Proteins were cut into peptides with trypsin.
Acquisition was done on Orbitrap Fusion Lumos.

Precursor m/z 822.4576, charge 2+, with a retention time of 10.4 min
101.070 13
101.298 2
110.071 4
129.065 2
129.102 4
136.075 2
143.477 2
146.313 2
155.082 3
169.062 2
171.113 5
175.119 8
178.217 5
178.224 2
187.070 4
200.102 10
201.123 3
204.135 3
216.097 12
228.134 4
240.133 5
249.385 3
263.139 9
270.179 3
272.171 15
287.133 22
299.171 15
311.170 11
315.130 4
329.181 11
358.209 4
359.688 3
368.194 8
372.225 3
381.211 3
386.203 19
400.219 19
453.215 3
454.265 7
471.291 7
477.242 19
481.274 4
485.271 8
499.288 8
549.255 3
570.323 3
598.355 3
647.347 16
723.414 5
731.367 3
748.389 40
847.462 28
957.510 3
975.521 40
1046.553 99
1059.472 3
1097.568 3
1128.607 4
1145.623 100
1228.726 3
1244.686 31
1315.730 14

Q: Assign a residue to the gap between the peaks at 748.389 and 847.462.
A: A residue mass of 99.068, that of valine (V), matches the observed gap of 99.073.

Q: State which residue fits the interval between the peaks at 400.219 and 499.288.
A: The interval measures 99.069 and matches valine (V), residue mass 99.068.

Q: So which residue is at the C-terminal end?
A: That is arginine (R).

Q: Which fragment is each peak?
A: 175.119 [y1] | 477.242 [y4] | 647.347 [y6] | 748.389 [y7] | 847.462 [y8] | 975.521 [y9] | 1046.553 [y10] | 1145.623 [y11] | 1244.686 [y12] | 1315.730 [y13] | 201.123 [b2] | 329.181 [b3] | 400.219 [b4] | 499.288 [b5] | 598.355 [b6] | 731.367 [y7-NH3] | 957.510 [y9-H2O] | 1128.607 [y11-NH3] | 311.170 [b3-H2O] | 481.274 [b5-H2O] | 372.225 [a4] | 471.291 [a5] | 171.113 [int. AV] | 200.102 [int. QA] | 216.097 [int. SQ] | 228.134 [int. QV] | 270.179 [int. AVV] | 287.133 [int. SQA] | 299.171 [int. QAV] | 386.203 [int. SQAV] | 101.070 [Q immonium]

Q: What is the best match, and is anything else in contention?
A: ISQAVVAQVTGISQSR
Est. probability: 99%
Close rivals: none found

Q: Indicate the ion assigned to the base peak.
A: The identity of the m/z 1145.623 peak is y11: the last 11 residues (VAQVTGISQSR), charge 1+.

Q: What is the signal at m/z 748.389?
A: You are looking at y7 at m/z 748.389, which corresponds to the last 7 residues (TGISQSR), charge 1+.

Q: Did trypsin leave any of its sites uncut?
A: None.

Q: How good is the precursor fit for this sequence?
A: The error is +0.3 ppm relative to the theoretical m/z of 822.4574.